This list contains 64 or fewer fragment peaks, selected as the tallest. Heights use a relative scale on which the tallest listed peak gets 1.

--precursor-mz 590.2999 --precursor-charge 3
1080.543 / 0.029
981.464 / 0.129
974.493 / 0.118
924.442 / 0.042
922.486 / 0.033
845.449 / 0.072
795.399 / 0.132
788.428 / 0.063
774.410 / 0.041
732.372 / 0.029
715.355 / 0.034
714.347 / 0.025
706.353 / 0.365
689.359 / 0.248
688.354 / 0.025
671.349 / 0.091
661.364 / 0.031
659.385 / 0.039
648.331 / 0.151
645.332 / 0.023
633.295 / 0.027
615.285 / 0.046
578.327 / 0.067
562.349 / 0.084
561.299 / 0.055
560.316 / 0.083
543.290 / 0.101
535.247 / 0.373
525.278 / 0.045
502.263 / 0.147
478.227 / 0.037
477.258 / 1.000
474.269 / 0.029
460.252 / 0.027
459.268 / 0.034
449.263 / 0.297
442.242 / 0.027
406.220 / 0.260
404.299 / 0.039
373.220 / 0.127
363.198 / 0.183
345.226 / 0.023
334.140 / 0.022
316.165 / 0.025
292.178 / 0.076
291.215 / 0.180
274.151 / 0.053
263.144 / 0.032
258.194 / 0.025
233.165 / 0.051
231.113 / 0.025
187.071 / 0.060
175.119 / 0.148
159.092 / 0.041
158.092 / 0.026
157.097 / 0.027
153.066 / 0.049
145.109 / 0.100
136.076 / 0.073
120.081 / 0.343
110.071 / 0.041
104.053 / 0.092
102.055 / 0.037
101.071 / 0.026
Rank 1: [iTRAQ4plex]-LDSTQVGEFLGDSTR
Conf.: 99%
PTMs: an iTRAQ 4-plex tag on the N-terminus; Molecular formula: C72[13C]3H121N20[15N]O28; Organism: Mus musculus; Neutral mass: 1767.878 Da; Residues whose order the peaks leave open: S13-T14
Annotated peaks:
1080.543 / 0.029 <none>
981.464 / 0.129 <y9>
974.493 / 0.118 <b8>
924.442 / 0.042 <y8>
922.486 / 0.033 <none>
845.449 / 0.072 <b7>
795.399 / 0.132 <y7>
788.428 / 0.063 <b6>
774.410 / 0.041 <none>
732.372 / 0.029 <none>
715.355 / 0.034 <none>
714.347 / 0.025 <none>
706.353 / 0.365 <none>
689.359 / 0.248 <b5>
688.354 / 0.025 <none>
671.349 / 0.091 <b5-H2O>
661.364 / 0.031 <a5>
659.385 / 0.039 <none>
648.331 / 0.151 <y6>
645.332 / 0.023 <none>
633.295 / 0.027 <none>
615.285 / 0.046 <none>
578.327 / 0.067 <none>
562.349 / 0.084 <none>
561.299 / 0.055 <b4>
560.316 / 0.083 <none>
543.290 / 0.101 <b4-H2O>
535.247 / 0.373 <y5>
525.278 / 0.045 <none>
502.263 / 0.147 <none>
478.227 / 0.037 <y4>
477.258 / 1.000 <none>
474.269 / 0.029 <none>
460.252 / 0.027 <b3>
459.268 / 0.034 <none>
449.263 / 0.297 <none>
442.242 / 0.027 <b3-H2O>
406.220 / 0.260 <none>
404.299 / 0.039 <none>
373.220 / 0.127 <b2>
363.198 / 0.183 <y3>
345.226 / 0.023 <a2>
334.140 / 0.022 <int GEF>
316.165 / 0.025 <none>
292.178 / 0.076 <none>
291.215 / 0.180 <none>
274.151 / 0.053 <none>
263.144 / 0.032 <none>
258.194 / 0.025 <b1>
233.165 / 0.051 <none>
231.113 / 0.025 <none>
187.071 / 0.060 <int GE>
175.119 / 0.148 <y1>
159.092 / 0.041 <none>
158.092 / 0.026 <y1-NH3>
157.097 / 0.027 <int VG>
153.066 / 0.049 <none>
145.109 / 0.100 <whole tag>
136.076 / 0.073 <none>
120.081 / 0.343 <F immonium>
110.071 / 0.041 <none>
104.053 / 0.092 <none>
102.055 / 0.037 <E immonium>
101.071 / 0.026 <Q immonium>

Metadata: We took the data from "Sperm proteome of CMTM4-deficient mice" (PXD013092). Species: Mus musculus. The sample: material: sperm; itraq mix: Cmtm4 knockout and wild type. The protease here was trypsin. MS used: Q Exactive.